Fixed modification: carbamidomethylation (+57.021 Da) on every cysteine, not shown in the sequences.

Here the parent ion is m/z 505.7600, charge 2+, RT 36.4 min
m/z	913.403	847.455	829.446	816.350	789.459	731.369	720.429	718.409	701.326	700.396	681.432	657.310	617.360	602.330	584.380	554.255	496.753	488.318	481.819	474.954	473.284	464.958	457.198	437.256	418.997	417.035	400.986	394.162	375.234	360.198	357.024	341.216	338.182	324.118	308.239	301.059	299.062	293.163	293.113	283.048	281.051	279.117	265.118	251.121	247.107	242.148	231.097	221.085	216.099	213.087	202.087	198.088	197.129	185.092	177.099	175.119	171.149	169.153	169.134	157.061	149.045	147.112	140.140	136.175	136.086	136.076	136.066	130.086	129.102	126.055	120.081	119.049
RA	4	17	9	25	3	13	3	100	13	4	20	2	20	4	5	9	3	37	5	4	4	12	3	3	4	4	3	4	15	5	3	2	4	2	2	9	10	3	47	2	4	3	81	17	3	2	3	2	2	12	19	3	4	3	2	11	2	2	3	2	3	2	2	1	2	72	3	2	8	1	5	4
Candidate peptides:
1. YETELSLR, 70%
2. YQ(deam)TELSLR, 20%
The fragments do not clearly separate these candidates.
Precursor neutral mass: 1009.505 Da
Assignments for the leading candidate:
y1+: 175.119
y3+: 375.234
y4+: 488.318
y5+: 617.360
y6+: 718.409
y7+: 847.455
b2+: 293.113
b3+: 394.162
y6-H2O+: 700.396
y7-H2O+: 829.446
a2+: 265.118
p-H2O++: 496.753
int(ET-H2O): 213.087
int(ET): 231.097
imm. Y: 136.076

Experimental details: Biological source: Homo sapiens. Digested with trypsin. Ion dissociation was performed by HCD.